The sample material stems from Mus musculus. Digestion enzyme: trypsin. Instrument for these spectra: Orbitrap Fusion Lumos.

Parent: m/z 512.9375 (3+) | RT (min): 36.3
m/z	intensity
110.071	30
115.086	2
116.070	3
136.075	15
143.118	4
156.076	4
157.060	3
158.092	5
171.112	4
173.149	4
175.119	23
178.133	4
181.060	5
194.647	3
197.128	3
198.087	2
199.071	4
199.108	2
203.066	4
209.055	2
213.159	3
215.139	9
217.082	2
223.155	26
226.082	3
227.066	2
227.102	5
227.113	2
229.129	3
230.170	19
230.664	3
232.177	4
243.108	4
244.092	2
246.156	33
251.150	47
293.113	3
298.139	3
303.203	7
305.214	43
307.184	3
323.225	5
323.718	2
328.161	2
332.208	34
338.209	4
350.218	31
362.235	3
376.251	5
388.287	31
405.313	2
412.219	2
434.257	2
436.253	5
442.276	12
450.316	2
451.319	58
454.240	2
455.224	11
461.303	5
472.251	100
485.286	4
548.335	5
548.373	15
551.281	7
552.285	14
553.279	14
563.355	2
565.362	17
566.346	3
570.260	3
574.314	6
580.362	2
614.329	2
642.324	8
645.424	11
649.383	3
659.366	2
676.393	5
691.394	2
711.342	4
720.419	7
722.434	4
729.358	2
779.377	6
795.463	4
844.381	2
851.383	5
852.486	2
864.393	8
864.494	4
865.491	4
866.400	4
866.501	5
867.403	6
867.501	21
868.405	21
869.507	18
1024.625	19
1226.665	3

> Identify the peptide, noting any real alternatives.
1) HLVYESDQNK[+304.2071], probability 0.99

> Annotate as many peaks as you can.
110.071 → Imm-H
136.075 → Imm-Y
223.155 → a2
251.150 → b2
305.214 → cleaved tag
332.208 → b3-H2O
350.218 → b3
451.319 → y1
548.335 → y2-NH3
565.362 → y2
614.329 → a5
642.324 → b5
676.393 → y3-NH3
711.342 → b6-H2O
729.358 → b6
844.381 → b7

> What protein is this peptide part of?
Calumenin (Calu, O35887), residues 272 to 281.